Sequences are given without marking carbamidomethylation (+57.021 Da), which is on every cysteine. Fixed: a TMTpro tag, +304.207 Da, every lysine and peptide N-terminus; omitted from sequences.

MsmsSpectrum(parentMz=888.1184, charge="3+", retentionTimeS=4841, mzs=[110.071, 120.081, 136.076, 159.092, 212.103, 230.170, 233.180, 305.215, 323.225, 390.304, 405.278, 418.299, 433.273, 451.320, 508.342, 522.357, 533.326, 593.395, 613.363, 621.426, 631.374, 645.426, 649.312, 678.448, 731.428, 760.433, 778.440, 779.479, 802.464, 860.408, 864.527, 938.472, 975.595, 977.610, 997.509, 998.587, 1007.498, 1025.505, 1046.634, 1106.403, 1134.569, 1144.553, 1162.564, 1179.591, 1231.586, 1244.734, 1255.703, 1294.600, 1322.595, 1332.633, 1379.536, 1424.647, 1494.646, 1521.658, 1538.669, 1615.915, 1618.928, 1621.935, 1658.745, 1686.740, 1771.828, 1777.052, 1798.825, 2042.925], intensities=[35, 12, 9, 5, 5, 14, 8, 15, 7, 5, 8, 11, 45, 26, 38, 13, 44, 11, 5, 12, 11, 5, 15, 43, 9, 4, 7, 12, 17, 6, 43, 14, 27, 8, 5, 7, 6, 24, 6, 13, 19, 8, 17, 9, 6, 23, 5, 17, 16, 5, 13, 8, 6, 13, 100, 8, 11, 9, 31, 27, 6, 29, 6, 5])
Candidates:
* QPTFCSHCTDFIWGIGK: 0.99
Mods: only the fixed ones | Monoisotopic mass: 2661.3329 Da | Error: +0.2 ppm | Share of listed intensity explained: 55% | Cleavages seen: 14 of 16 | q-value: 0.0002 | From protein: Protein kinase C gamma type (Prkcg, P63319) | Location: 45-61
Interpreted peaks: 110.071 (immonium H), 120.081 (immonium F), 159.092 (immonium W), 305.215 (cleaved tag), 405.278 (a1), 433.273 (b1), 451.320 (y1), 508.342 (y2), 613.363 (b3-H2O), 621.426 (y3), 631.374 (b3), 678.448 (y4), 760.433 (b4-H2O), 778.440 (b4), 864.527 (y5), 938.472 (b5), 977.610 (y6), 997.509 (a6), 1007.498 (b6-H2O), 1025.505 (b6), 1134.569 (a7), 1144.553 (b7-H2O), 1162.564 (b7), 1294.600 (a8), 1322.595 (b8), 1538.669 (b10), 1798.825 (b12)
Probably co-isolated: LDPTAPVWAAK (2+), giving 522.357 (y2), 533.326 (b2), 593.395 (y3), 731.428 (b4), 779.479 (y4), 802.464 (b5), 975.595 (y6), 998.587 (b7), 1046.634 (y7), 1244.734 (y9), 1255.703 (b9)

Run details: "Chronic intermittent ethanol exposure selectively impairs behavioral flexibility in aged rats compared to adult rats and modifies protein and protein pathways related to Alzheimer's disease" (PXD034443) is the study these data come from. The specimen is from Rattus norvegicus. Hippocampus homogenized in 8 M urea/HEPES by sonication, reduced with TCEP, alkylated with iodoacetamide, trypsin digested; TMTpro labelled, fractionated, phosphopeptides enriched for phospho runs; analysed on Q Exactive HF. Recorded for this sample: material: hippocampus; time: young adult (8 weeks old at start); tmt mix: ethanol gavage and water gavage rats; fraction: 12. The peptides result from digestion with trypsin. Instrument = Q Exactive HF.